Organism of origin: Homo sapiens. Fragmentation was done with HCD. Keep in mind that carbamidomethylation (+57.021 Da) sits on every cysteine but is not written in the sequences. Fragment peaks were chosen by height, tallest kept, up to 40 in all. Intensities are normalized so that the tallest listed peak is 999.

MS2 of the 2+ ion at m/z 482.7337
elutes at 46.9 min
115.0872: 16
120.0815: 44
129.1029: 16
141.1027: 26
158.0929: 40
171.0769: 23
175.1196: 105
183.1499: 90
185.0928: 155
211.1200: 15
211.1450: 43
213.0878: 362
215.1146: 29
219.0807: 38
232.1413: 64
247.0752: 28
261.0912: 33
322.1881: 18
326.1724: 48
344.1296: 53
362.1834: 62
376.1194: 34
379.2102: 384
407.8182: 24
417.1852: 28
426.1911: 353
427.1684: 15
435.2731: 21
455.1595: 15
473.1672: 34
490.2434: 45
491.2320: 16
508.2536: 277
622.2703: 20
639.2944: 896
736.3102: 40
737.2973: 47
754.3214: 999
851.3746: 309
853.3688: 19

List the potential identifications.
LPDMEFGR - 99%

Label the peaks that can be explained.
120.0815 imm(F), 158.0929 y1-17, 175.1196 y1, 183.1499 a2, 185.0928 PD-28 internal, 211.1450 b2, 213.0878 PD internal, 215.1146 y2-17, 219.0807 DM-28 internal, 232.1413 y2, 247.0752 DM internal, 261.0912 ME internal, 326.1724 b3, 344.1296 PDM internal, 362.1834 y3-17, 376.1194 DME internal, 379.2102 y3, 417.1852 y7-18(2+), 426.1911 y7(2+), 490.2434 y4-18, 491.2320 y4-17, 508.2536 y4, 622.2703 y5-17, 639.2944 y5, 736.3102 y6-18, 737.2973 y6-17, 754.3214 y6, 851.3746 y7

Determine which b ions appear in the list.
b2 and b3.

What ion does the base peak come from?
Ion: y6. m/z: 754.3214. Corresponds to the last 6 residues (DMEFGR), charge 1+.

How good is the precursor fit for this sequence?
A theoretical m/z of 482.7315 puts the error at +4.6 ppm.

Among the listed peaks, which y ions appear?
y1, y2, y3, y4, y5, y6 and y7.